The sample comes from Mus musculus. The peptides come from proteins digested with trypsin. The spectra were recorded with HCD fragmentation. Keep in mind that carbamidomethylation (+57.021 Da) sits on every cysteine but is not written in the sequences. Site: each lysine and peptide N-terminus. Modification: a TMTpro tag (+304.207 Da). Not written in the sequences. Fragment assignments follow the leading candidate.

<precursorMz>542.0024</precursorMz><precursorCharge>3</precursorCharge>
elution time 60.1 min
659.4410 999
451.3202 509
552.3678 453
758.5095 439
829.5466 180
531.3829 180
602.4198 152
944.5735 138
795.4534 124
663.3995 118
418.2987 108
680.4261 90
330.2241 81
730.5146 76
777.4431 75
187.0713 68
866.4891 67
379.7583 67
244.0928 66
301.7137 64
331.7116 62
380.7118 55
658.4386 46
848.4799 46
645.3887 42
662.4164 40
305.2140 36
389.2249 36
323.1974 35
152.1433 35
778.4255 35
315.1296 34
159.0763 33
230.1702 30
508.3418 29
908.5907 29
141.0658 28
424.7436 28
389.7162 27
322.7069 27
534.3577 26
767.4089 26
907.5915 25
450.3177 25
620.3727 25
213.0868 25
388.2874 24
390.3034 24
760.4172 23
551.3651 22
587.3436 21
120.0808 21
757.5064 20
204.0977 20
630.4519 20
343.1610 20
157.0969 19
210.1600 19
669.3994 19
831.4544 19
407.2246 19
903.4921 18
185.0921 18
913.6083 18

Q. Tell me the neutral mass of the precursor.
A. 1622.985 Da, i.e. (m/z − 1.00728) × 3.

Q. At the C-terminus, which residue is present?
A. Lysine (K).

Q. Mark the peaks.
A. 157.0969 -> int(GV) | 159.0763 -> int(AD-CO) | 187.0713 -> int(AD) | 244.0928 -> int(DQ) | 305.2140 -> cleaved tag | 315.1296 -> int(ADQ) | 331.7116 -> y3-H2O²⁺ | 343.1610 -> int(GVAD) | 389.2249 -> y4-H2O²⁺ | 389.7162 -> y4-NH3²⁺ | 390.3034 -> a1 | 418.2987 -> b1 | 424.7436 -> y5-H2O²⁺ | 451.3202 -> y1 | 531.3829 -> b2 | 534.3577 -> y2-H2O | 552.3678 -> y2 | 602.4198 -> b3 | 659.4410 -> b4 | 662.4164 -> y3-H2O | 663.3995 -> y3-NH3 | 680.4261 -> y3 | 730.5146 -> a5 | 758.5095 -> b5 | 777.4431 -> y4-H2O | 778.4255 -> y4-NH3 | 795.4534 -> y4 | 829.5466 -> b6 | 848.4799 -> y5-H2O | 866.4891 -> y5 | 944.5735 -> b7

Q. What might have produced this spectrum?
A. LLAGVADQTK, probability 0.99

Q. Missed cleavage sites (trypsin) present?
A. There are none.

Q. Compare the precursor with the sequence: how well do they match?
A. That is an error of +0.1 ppm, since the calculated m/z is 542.0024.